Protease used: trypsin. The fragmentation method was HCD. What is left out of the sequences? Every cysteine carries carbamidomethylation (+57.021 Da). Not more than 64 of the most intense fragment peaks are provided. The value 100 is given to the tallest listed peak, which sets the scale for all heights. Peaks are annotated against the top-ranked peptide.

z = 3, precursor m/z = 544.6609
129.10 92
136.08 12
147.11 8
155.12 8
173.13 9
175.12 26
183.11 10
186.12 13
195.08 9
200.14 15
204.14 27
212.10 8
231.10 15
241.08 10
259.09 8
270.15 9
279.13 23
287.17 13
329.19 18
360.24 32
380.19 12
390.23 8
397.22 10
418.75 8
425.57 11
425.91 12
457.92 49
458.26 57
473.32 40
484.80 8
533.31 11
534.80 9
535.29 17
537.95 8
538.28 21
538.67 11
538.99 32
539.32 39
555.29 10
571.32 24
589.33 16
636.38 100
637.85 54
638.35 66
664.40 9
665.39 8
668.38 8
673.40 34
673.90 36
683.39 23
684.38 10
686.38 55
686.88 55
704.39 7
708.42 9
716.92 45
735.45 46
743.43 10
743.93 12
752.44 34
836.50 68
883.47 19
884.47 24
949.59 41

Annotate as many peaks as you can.
175.12 y1
360.24 y3
473.32 y4
636.38 y5
735.45 y6
836.50 y7
418.75 y7(2+)
949.59 y8
673.40 y12(2+)
716.92 y13(2+)
752.44 y14(2+)
200.14 b2
287.17 b3
555.29 b6
683.39 b7
664.40 y12-H2O(2+)
743.43 y14-H2O(2+)
183.11 b2-NH3
270.15 b3-NH3
390.23 b8-NH3(2+)
571.32 b11-H2O(2+)
538.99 p-NH3(3+)
186.12 internal GK
212.10 internal PN
397.22 internal PNGK
136.08 imm Y
539.32 p-NH3(3+)+i
673.90 y12(2+)+i
743.93 y14-H2O(2+)+i

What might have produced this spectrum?
#1 KASPNGKLTVYLGKR: 99%

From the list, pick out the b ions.
b2, b3, b6 and b7.

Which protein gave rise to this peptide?
Beta-arrestin-1 (ARRB1, P49407), residues 11 to 25.